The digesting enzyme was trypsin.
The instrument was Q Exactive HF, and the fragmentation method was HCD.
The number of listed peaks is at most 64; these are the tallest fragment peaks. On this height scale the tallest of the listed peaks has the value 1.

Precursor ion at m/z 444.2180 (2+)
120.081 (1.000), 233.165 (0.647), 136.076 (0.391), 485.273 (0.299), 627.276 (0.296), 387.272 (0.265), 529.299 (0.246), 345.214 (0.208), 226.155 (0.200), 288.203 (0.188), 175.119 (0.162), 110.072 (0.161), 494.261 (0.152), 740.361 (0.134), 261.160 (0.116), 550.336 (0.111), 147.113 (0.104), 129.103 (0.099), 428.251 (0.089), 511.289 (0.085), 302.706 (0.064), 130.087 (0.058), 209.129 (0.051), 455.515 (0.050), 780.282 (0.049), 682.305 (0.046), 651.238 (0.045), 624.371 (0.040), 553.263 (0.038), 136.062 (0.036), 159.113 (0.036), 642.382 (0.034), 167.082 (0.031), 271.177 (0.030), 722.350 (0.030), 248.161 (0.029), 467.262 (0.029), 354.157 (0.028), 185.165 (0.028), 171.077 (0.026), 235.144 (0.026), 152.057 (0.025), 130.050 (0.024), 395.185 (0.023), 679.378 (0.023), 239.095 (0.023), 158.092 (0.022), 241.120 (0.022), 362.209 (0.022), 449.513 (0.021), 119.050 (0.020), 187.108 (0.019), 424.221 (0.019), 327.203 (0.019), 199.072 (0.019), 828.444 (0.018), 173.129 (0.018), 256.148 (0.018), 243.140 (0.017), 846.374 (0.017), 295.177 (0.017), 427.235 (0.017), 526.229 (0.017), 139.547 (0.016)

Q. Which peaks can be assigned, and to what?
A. 120.081 [imm F]; 233.165 [a2+]; 627.276 [y5+]; 529.299 [y5-H3PO4+]; 345.214 [y3+]; 740.361 [y6+]; 261.160 [b2+]; 147.113 [y1+]; 129.103 [y1-H2O+]; 428.251 [y4-H3PO4+]; 130.087 [y1-NH3+]; 642.382 [y6-H3PO4+]; 722.350 [y6-H2O+]; 248.161 [y2+]; 362.209 [b3+]; 327.203 [y3-H2O+]; 526.229 [y4+]

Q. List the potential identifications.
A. FLTT[Phospho]PTK, probability 0.99

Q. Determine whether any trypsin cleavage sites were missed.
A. No.

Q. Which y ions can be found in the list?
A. y1, y2, y3, y4, y5 and y6.

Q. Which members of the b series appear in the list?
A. b2 and b3.

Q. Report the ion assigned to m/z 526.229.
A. Ion: y4+. m/z: 526.229. Corresponds to the last 4 residues (TPTK), charge 1+.